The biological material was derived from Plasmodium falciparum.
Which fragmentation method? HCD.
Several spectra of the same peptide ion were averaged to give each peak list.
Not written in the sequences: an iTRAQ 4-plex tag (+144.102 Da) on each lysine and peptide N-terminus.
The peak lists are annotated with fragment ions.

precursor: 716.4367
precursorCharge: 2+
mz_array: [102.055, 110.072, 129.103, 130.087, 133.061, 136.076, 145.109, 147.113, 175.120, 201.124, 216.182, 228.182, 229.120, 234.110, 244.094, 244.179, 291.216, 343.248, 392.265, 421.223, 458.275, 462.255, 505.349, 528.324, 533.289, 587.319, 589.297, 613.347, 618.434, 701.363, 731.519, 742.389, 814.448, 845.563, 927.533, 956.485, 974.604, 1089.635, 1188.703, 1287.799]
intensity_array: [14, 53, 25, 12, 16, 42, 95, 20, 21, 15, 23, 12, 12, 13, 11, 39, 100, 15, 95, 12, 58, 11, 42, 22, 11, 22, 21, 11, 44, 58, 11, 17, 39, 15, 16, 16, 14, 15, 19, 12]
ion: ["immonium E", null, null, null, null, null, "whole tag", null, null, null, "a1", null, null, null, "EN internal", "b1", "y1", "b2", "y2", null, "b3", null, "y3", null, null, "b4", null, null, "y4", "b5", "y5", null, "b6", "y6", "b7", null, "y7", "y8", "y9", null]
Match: VVDENILITK [almost certain, 99%]
Elemental formula: C59[13C]6H114N14[15N]2O19 | Theoretical neutral mass: 1430.8588 Da